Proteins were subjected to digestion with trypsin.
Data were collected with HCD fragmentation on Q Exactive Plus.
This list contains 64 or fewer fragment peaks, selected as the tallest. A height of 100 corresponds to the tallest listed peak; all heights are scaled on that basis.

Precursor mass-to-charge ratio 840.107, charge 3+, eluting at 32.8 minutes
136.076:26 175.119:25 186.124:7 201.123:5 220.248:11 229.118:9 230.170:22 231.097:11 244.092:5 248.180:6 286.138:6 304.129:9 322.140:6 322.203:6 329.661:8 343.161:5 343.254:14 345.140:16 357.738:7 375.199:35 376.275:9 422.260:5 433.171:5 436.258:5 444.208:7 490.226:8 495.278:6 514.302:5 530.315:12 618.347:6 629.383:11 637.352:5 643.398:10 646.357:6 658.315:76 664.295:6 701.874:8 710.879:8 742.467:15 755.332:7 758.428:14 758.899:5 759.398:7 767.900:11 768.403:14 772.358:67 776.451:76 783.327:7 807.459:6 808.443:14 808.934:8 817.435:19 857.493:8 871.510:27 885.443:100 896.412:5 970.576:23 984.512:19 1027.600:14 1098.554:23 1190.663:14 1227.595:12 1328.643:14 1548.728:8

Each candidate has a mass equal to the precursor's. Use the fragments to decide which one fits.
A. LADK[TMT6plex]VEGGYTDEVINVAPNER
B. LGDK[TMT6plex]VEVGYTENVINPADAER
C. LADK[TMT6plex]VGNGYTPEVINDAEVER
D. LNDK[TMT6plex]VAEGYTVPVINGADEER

Answer: B (LGDK[TMT6plex]VEVGYTENVINPADAER). Tally of matched b and y ions: 1 for A, 26 for B, 1 for C and 3 for D.

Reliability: 99%
Labelled peaks: 175.119 -> y1, 375.199 -> y3, 490.226 -> y4, 658.315 -> y6, 329.661 -> y6++, 772.358 -> y7, 885.443 -> y8, 984.512 -> y9, 1098.554 -> y10, 1227.595 -> y11, 1328.643 -> y12, 1548.728 -> y14, 286.138 -> b3, 643.398 -> b4, 322.203 -> b4++, 742.467 -> b5, 871.510 -> b6, 436.258 -> b6++, 970.576 -> b7, 1027.600 -> b8, 514.302 -> b8++, 1190.663 -> b9, 646.357 -> b10++, 710.879 -> b11++, 767.900 -> b12++, 817.435 -> b13++, 755.332 -> y7-NH3, 637.352 -> b10-H2O++, 701.874 -> b11-H2O++, 758.899 -> b12-H2O++, 201.123 -> VE-CO internal, 229.118 -> VE internal, 231.097 -> TE internal, 244.092 -> EN internal, 304.129 -> GYT-H2O internal, 322.140 -> GYT internal, 343.161 -> ENV internal, 345.140 -> TEN internal, 444.208 -> TENV internal, 530.315 -> GDK[TMT6plex] internal, 629.383 -> GDK[TMT6plex]V internal, 136.076 -> imm(Y), 230.170 -> cleaved tag, 759.398 -> b12-H2O++ iso1, 768.403 -> b12++ iso1